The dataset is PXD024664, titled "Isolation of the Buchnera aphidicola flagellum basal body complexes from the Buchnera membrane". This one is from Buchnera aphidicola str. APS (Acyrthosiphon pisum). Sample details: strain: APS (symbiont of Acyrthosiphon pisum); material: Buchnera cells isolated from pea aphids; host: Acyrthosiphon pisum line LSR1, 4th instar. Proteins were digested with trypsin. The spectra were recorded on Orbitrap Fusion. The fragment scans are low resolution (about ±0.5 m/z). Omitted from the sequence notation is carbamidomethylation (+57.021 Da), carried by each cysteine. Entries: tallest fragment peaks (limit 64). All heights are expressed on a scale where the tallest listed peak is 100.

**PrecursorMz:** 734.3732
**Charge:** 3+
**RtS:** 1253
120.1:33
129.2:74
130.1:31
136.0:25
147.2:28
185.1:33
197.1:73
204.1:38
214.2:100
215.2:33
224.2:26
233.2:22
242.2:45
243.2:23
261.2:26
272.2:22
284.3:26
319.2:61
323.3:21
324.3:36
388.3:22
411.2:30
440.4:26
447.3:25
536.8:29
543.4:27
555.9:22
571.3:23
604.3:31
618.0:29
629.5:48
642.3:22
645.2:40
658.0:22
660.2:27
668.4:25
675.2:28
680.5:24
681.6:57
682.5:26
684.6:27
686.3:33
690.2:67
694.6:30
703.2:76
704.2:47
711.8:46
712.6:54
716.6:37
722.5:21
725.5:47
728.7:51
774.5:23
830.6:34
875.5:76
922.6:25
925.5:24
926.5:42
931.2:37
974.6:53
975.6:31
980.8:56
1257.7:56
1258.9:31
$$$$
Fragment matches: 147.2: y1 +K; 204.1: y2 +G; 319.2: y3 +D; 447.3: y4 +K; 774.5: y7 +NNV; 875.5: y8 +T; 974.6: y9 +V; 1257.7: y12 +PSV; 629.5: y12(2+); 830.6: y16(2+); 931.2: y18(2+) +SN; 980.8: y19(2+) +V; 242.2: b2 +QI; 129.2: y1-18; 642.3: y6-18; 323.3: b3-18; 411.2: b4-17; 668.4: b7-18; 555.9: b11-18(2+); 214.2: a2; 224.2: b2-18 or y4(2+); 728.7: precursor-18(3+); 975.6: y9 iso1; 1258.9: y12 iso1
Interpretation: QIVSNSGEEPSVVTNNVKDGK
How sure: 99%
Modifications: none
Error: +0.3 ppm
Intensity explained: 43%
Cleavages seen: 11 of 20
Protein match: Chaperonin GroEL (groEL, P25750)
Measured neutral mass: 2200.098 Da